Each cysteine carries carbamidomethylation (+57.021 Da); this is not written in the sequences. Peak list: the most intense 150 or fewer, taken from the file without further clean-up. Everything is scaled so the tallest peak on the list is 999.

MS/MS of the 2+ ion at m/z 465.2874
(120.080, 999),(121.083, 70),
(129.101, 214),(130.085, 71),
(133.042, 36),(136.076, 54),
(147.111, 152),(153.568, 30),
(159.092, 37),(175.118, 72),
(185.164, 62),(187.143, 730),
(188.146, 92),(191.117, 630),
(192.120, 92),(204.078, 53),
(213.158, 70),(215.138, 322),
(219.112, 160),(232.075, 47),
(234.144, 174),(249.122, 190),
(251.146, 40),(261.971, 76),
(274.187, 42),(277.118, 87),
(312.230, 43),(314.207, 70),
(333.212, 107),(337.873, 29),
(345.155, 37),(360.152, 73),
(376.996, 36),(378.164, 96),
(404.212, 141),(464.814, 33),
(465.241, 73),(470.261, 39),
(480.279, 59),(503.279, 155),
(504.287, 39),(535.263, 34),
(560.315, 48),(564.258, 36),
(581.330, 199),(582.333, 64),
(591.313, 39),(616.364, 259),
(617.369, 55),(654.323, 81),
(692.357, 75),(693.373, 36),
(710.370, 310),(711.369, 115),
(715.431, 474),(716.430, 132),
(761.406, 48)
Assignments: 147.111 is y1; 404.212 is y4; 503.279 is y5; 616.364 is y6; 715.431 is y7; 215.138 is b2; 314.207 is b3; 129.101 is y1-H2O; 130.085 is y1-NH3; 187.143 is a2; 188.146 is a2 13C; 504.287 is y5 13C; 617.369 is y6 13C; 716.430 is y7 13C
Top hit: TLVLVAGEK
Assignment confidence: 99%
Calculated mass: 928.5593 Da
Mass error: +1.0 ppm
Backbone bonds with an ion: 5 of 8
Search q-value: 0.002
Observed mass: 928.560 Da

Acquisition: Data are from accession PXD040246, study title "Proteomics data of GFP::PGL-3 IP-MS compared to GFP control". The sample originates from Caenorhabditis elegans. Recorded for this sample: material: embryos; treatment: heat stress (26 °C); extract: GFP-Trap immunoprecipitation. For digestion, trypsin was used. Note that the data were acquired on Orbitrap Exploris 480 with HCD fragmentation.